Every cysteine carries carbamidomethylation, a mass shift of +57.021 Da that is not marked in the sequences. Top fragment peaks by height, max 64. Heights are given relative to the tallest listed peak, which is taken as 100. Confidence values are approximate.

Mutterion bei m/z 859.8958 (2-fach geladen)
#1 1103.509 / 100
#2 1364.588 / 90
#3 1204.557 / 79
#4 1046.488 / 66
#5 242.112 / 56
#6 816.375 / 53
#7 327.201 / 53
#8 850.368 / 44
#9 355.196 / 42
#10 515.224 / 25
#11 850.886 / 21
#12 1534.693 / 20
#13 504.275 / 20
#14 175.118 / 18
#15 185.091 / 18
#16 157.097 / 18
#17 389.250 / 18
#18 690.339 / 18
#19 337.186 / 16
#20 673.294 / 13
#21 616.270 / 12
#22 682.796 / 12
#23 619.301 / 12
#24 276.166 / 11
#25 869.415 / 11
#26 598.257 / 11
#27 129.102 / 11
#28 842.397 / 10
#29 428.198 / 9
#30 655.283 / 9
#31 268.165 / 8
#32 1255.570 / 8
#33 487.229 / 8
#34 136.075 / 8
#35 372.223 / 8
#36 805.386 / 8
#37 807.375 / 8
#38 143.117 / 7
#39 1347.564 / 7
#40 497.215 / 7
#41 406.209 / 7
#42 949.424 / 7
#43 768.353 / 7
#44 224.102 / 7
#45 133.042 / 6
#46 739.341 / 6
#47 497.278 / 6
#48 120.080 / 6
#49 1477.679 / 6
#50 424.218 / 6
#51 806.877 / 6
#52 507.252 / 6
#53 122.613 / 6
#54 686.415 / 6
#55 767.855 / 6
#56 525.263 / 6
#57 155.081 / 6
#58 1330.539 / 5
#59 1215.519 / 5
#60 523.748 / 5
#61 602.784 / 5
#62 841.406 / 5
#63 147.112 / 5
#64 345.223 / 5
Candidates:
1. SPGLCTGPVCADDITR, near certain
Modified residues: only the fixed ones
Chemical formula: C69H115N21O26S2
Theoretical neutral mass: 1717.7764 Da
Precursor mass error: +0.4 ppm
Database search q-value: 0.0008
Precursor neutral mass: 1717.777 Da
Termini: one end was not made by the enzyme
Residues the ladder does not order: P8-V9
Labelled peaks:
- 133.042: imm. C(cam)
- 155.081: internal-PG
- 157.097: a2
- 175.118: y1
- 185.091: b2
- 224.102: b3-H2O
- 242.112: b3
- 268.165: internal-PGL
- 276.166: y2
- 327.201: a4
- 337.186: b4-H2O
- 355.196: b4
- 372.223: y3-NH3
- 389.250: y3
- 428.198: internal-PGLC
- 487.229: a5
- 497.215: b5-H2O
- 504.275: y4
- 515.224: b5
- 523.748: y9++
- 598.257: b6-H2O
- 602.784: y11++
- 616.270: b6
- 619.301: y5
- 655.283: b7-H2O
- 673.294: b7
- 682.796: y12++
- 690.339: y6
- 739.341: y13++
- 767.855: y14++
- 768.353: y14++ iso1
- 807.375: y15-H2O++
- 816.375: y15++
- 850.368: y7
- 850.886: precursor-H2O++
- 869.415: b9
- 1046.488: y9
- 1103.509: y10
- 1204.557: y11
- 1330.539: b13
- 1347.564: y12-NH3
- 1364.588: y12
- 1477.679: y13
- 1534.693: y14

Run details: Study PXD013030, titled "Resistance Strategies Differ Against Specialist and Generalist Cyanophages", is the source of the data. Conditions of this sample: organism: Synechococcus; treatment: cyanophage infection. Digestion was done with trypsin. Fragmentation was carried out by HCD, with Q Exactive as the instrument.